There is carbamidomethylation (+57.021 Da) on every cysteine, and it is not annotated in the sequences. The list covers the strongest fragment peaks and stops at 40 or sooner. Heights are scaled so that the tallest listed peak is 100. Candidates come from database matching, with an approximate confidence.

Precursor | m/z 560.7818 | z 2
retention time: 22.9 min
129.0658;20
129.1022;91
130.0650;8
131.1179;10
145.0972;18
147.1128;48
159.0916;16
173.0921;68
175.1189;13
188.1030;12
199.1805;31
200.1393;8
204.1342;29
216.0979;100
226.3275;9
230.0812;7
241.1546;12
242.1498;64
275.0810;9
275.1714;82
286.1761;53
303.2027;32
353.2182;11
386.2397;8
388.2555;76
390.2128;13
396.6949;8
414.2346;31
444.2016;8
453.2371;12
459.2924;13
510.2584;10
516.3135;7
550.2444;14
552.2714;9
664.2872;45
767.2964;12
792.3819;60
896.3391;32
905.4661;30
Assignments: 147.1128 y1; 204.1342 y2; 390.2128 y3; 550.2444 y4; 664.2872 y5; 792.3819 y6; 396.6949 y6(2+); 905.4661 y7; 453.2371 y7(2+); 510.2584 y8(2+); 216.0979 b2; 129.1022 y1-H2O; 188.1030 a2; 552.2714 prec-NH3(2+); 159.0916 immonium W
Likeliest peptide: TNIKNCWGK
Confidence: 99%
Other candidates: none
Modified residues: only the fixed ones
Molecular formula: C48H77N15O14S
Theoretical neutral mass: 1119.5495 Da
Intensity explained: 44%
Bond coverage: 8 of 8
Precursor neutral mass: 1119.549 Da

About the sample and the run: Sample source (organism): Rattus norvegicus. Recorded for this sample: strain: Brown Norway; material: visual cortex; treatment: orchiectomy. The digest was prepared with trypsin. Spectra were acquired on Orbitrap Exploris 480.